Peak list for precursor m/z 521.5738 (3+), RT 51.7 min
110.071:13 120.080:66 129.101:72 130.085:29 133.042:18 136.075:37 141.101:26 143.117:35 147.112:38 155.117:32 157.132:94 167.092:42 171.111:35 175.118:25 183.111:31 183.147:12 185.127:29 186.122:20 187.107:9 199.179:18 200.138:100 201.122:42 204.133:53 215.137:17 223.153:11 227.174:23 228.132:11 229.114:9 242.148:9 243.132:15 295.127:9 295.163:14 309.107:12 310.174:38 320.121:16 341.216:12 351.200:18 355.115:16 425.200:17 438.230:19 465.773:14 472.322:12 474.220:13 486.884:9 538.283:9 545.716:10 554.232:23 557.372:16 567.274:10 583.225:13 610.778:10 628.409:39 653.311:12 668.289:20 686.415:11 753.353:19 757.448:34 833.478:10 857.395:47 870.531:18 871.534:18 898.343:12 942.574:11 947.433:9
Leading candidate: NIDIC[+57.0215]H[+57.0215]WESFGK
Est. probability: 90%
Formula: C69H99N19O21S; Explained intensity: 39%; Cleavages seen: 10 of 11; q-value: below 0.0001; Source protein: phosphoserine transaminase (PTTT1_LOCUS269, A0A8J9WZU8); Location: 82-93; Organism: Phaeodactylum tricornutum; Order not fixed by the main ion series: N1-I2
Annotation:
y1 +K: 147.112
y2 +G: 204.133
y3 +F: 351.200
y4 +S: 438.230
y5 +E: 567.274
y6 +W: 753.353
y7 +H[+57.0215]: 947.433
y7(2+): 474.220
y8(2+) +C[+57.0215]: 554.232
y9(2+) +I: 610.778
y10(2+) +D: 668.289
b2 +NI: 228.132
y1-H2O: 129.101
y1-NH3: 130.085
y2-H2O: 186.122
y2-NH3: 187.107
y8-NH3(2+): 545.716
a2: 200.138
DIC[+57.0215]H[+57.0215] internal: 583.225
immonium H: 110.071
immonium F: 120.080
immonium C(cam): 133.042

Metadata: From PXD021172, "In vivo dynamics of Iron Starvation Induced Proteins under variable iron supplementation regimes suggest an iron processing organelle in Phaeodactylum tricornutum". The sample is from Phaeodactylum tricornutum. Recorded for this sample: material: cells. Protease: trypsin. The mass spectrometer was Q Exactive Plus.